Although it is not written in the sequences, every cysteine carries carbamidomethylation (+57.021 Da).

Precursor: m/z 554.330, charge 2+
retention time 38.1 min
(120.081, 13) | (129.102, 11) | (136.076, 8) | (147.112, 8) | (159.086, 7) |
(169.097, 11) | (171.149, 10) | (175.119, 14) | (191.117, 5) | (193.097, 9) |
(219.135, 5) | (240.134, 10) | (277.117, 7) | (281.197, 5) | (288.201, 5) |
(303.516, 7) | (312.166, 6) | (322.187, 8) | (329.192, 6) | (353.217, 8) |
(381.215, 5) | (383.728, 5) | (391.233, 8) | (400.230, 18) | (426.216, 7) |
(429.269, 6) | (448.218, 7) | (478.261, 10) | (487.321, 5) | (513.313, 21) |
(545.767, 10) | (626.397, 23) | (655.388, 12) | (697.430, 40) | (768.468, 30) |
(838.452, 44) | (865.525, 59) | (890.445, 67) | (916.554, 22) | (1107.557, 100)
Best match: LEPAALLAPGR
Assignment confidence: 99%
Chemical formula: C50H86N14O14
Calculated monoisotopic mass: 1106.6448 Da
Bond coverage: 8 of 10
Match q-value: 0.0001
Protein match: Uncharacterized protein (CHLRE_01g057061v5, A0A2K3E8F3)
Measured neutral mass: 1106.645 Da
Identified fragments:
- y1, 175.119
- y3, 329.192
- y4, 400.230
- y5, 513.313
- y6, 626.397
- y7, 697.430
- y8, 768.468
- y9, 865.525
- y3-NH3, 312.166
- internal PAA, 240.134
- internal PAAL, 353.217

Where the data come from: Sample organism: Chlamydomonas reinhardtii. Conditions of this sample: material: cells, membrane-enriched pellet; treatment: control (UV-B blocked); time: 16 h; medium: High Salt Medium. Protease: trypsin. The peptides were measured on Q Exactive HF.